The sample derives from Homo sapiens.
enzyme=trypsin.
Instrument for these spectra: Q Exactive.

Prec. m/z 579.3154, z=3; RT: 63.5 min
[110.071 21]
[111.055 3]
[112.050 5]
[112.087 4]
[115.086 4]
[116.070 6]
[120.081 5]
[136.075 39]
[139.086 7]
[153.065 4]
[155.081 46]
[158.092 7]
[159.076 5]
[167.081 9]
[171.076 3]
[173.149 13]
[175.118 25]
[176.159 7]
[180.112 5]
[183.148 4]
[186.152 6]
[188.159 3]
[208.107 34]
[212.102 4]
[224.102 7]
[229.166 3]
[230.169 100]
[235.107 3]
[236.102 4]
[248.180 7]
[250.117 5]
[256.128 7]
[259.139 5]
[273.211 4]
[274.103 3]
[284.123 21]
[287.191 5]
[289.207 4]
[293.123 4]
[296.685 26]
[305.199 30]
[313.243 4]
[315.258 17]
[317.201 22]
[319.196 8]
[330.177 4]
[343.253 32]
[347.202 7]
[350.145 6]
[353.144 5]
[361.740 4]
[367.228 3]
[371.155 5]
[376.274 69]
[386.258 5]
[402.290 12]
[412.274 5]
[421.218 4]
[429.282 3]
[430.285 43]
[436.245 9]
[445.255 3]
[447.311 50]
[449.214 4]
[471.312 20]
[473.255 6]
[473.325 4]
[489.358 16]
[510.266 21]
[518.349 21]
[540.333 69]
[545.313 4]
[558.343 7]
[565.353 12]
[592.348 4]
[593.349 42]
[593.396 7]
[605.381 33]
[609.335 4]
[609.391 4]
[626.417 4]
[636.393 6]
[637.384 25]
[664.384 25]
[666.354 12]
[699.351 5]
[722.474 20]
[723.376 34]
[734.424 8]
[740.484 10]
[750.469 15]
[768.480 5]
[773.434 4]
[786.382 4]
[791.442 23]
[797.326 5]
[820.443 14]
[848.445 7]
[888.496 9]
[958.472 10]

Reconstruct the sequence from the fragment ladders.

From precursor m/z 579.3154 and charge 3+, the neutral mass comes to 1734.924 Da.

Starting from water plus a proton (19.018), the y series reads from the C-terminus:
y1 376.274: +357.256 = K(+229.16)
y2 447.311: +71.037 = A
y3 518.349: +71.038 = A
y4 605.381: +87.032 = S
y5 734.424: +129.043 = E
y6 791.442: +57.018 = G
y7 888.496: +97.054 = P
Subtracting the last y ion from MH+: 847.44 = a stretch that the mass alone does not identify

Beginning at a proton (1.007), read the b ions from the N-terminus:
b1 343.253: +342.246 = L/I with the terminal +229.16
b2 471.312: +128.059 = Q
b? 848.445: +377.133 = a stretch that the mass alone does not identify

From these steps alone: [+229.1629]-LQ<377.133>PGESAAK[+229.1629]. Mass does not tell L from I, so L stands for either.

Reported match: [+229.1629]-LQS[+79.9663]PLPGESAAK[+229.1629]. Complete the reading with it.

Gap 377.133 -> S[+79.9663]PL (377.135)
The whole peptide comes to 1734.932 Da, against 1734.924 measured.

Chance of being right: 99%
Matched peaks:
230.17 intact tag
274.10 internal GES
284.12 internal PGE
315.26 a1
343.25 b1
371.16 internal PGES
376.27 y1
430.29 y2-NH3
447.31 y2
471.31 b2
518.35 y3
540.33 b3-H3PO4
605.38 y4
637.38 b4-H3PO4
734.42 y5
750.47 b5-H3PO4
773.43 y6-H2O
791.44 y6
848.45 b5
888.50 y7